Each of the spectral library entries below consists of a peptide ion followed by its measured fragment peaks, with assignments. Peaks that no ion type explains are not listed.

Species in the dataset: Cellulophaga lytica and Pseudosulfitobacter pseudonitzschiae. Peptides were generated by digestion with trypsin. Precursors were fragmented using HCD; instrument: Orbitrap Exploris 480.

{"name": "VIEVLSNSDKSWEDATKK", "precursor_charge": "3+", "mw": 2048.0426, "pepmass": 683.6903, "peak_list": {"129.102": [1573, "y1-H2O"], "147.113": [366, "y1"], "185.165": [8080, "a2"], "201.124": [668, "int(LS)"], "213.160": [3510, "b2"], "215.138": [239, "int(IE-CO)"], "229.119": [732, "int(EV)"], "230.150": [291, "int(TK)"], "243.134": [583, "int(IE)"], "275.208": [473, "y2"], "342.202": [2317, "b3"], "376.254": [294, "y3"], "441.271": [649, "b4"], "447.293": [781, "y4"], "562.321": [498, "y5"], "647.818": [278, "y11²⁺"], "691.361": [474, "y6"], "704.841": [582, "y12²⁺"], "739.353": [235, "y13-H2O²⁺"], "739.846": [425, "y13-NH3²⁺"], "748.356": [3440, "y13²⁺"], "795.892": [342, "y14-H2O²⁺"], "796.393": [489, "y14-H2O²⁺ isotope"], "804.898": [4165, "y14²⁺"], "845.431": [349, "y15-H2O²⁺"], "845.921": [347, "y15-NH3²⁺"], "854.433": [3056, "y15²⁺"], "877.445": [342, "y7"], "909.950": [2151, "y16-H2O²⁺"], "918.955": [9999, "y16²⁺"], "964.472": [862, "y8"], "975.496": [1283, "y17²⁺"], "1092.570": [518, "y9"], "1207.588": [252, "y10"], "1294.635": [343, "y11"], "1495.699": [361, "y13"]}}
Match confidence: 99%

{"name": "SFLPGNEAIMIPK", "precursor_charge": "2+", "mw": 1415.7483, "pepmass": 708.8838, "peak_list": {"120.081": [3239, "F immonium"], "129.102": [1322, "y1-H2O"], "147.113": [1146, "y1"], "207.113": [7680, "a2"], "226.156": [559, "y2-H2O"], "235.108": [9398, "b2"], "244.166": [5952, "y2"], "269.126": [738, "int(PGN)"], "348.191": [956, "b3"], "357.251": [926, "y3"], "398.169": [1483, "int(PGNE)"], "469.206": [1294, "int(PGNEA)"], "488.292": [771, "y4"], "535.290": [9999, "y10²⁺"], "582.288": [2099, "int(PGNEAI)"], "591.831": [2029, "y11²⁺"], "601.375": [478, "y5"], "672.410": [782, "y6"], "915.494": [887, "y8"], "972.522": [2005, "y9"], "1069.573": [9486, "y10"]}}
Match confidence: 99%

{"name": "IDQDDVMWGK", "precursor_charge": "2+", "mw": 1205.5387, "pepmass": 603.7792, "peak_list": {"101.071": [2340, "Q immonium"], "129.102": [3990, "y1-H2O"], "147.113": [1647, "y1"], "201.123": [6344, "a2"], "204.134": [4541, "y2"], "229.118": [4879, "b2"], "244.093": [1700, "int(DQ)"], "330.130": [1055, "int(DDV)"], "357.177": [1020, "b3"], "359.120": [1076, "int(DQD)"], "390.214": [8298, "y3"], "474.146": [997, "int(DQDD)"], "480.716": [3213, "y8-H2O²⁺"], "521.254": [6336, "y4"], "620.323": [2632, "y5"], "735.350": [2970, "y6"], "850.377": [6033, "y7"], "961.411": [3729, "y8-NH3"], "978.437": [4141, "y8"], "1076.440": [1142, "y9-NH3"], "1093.463": [9999, "y9"]}}
Match confidence: 99%

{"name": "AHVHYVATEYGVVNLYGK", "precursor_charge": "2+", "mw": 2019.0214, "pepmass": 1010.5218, "peak_list": {"204.135": [3600, "y2"], "209.104": [8723, "b2"], "237.135": [2076, "int(HV)"], "308.172": [9999, "b3"], "367.198": [6442, "y3"], "400.200": [2410, "int(VHY)"], "417.236": [2232, "a4"], "445.231": [6409, "b4"], "480.283": [2747, "y4"], "580.300": [2398, "a5"], "594.326": [5309, "y5"], "608.294": [7187, "b5"], "614.792": [7080, "b11²⁺"], "664.326": [5053, "b12²⁺"], "693.396": [3756, "y6"], "707.365": [5797, "b6"], "713.862": [2393, "b13²⁺"], "770.882": [2284, "b14²⁺"], "771.385": [2380, "b14²⁺ isotope"], "778.404": [3311, "b7"], "827.427": [2633, "b15²⁺"], "849.480": [2581, "y8"], "856.934": [3647, "y15²⁺"], "1002.010": [2329, "prec-NH3²⁺"], "1008.492": [2377, "b9"], "1012.541": [2731, "y9"], "1171.566": [1686, "b10"], "1228.578": [2801, "b11"], "1242.635": [2939, "y11"], "1313.676": [5269, "y12"], "1327.641": [3186, "b12"], "1412.746": [5146, "y13"], "1426.709": [2206, "b13"], "1575.811": [3703, "y14"], "1712.878": [2817, "y15"]}}
Match confidence: 99%